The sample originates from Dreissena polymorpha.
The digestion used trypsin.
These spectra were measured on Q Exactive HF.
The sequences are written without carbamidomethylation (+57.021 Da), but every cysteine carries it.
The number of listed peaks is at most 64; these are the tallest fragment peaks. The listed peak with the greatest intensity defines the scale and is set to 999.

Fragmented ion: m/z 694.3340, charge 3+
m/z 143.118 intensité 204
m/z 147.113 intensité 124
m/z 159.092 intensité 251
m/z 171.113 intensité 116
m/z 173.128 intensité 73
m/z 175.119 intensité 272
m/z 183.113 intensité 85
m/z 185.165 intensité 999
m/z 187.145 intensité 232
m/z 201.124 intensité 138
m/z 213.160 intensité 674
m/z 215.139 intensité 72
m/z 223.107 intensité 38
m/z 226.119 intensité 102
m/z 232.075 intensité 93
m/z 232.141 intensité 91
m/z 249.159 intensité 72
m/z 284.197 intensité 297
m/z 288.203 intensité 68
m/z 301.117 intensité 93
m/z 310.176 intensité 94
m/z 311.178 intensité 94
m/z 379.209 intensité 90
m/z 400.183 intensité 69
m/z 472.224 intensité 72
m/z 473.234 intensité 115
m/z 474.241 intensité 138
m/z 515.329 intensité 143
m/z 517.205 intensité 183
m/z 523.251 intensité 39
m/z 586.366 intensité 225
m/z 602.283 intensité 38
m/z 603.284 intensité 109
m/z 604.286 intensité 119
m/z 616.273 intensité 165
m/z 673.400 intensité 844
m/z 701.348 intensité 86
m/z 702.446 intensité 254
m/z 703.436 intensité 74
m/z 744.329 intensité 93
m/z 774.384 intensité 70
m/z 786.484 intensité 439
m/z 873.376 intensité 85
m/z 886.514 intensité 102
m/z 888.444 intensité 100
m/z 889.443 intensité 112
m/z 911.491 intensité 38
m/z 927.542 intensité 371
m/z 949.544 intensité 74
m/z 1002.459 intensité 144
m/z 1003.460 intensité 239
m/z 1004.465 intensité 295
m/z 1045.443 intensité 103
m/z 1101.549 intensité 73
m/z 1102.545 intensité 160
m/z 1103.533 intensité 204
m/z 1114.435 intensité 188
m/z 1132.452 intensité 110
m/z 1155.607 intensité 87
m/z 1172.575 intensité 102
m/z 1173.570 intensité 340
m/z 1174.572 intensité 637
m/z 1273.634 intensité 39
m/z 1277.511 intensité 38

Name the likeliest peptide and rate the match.
1. SEYHVQEGDSYLSANIIR, confident

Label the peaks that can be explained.
y1+ 175.119, y2+ 288.203, y4+ 515.329, b4+ 517.205, y5+ 586.366, b5+ 616.273, y6+ 673.400, b6+ 744.329, y14-NH3++ 774.384, y7+ 786.484, b7+ 873.376, y8+ 949.544, b10-H2O+ 1114.435, b10+ 1132.452, b11-H2O+ 1277.511

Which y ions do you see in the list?
y1, y2, y4, y5, y6, y7 and y8.

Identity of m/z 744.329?
m/z 744.329 corresponds to b6+, i.e. the first 6 residues (SEYHVQ), charge 1+.

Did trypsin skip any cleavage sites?
None.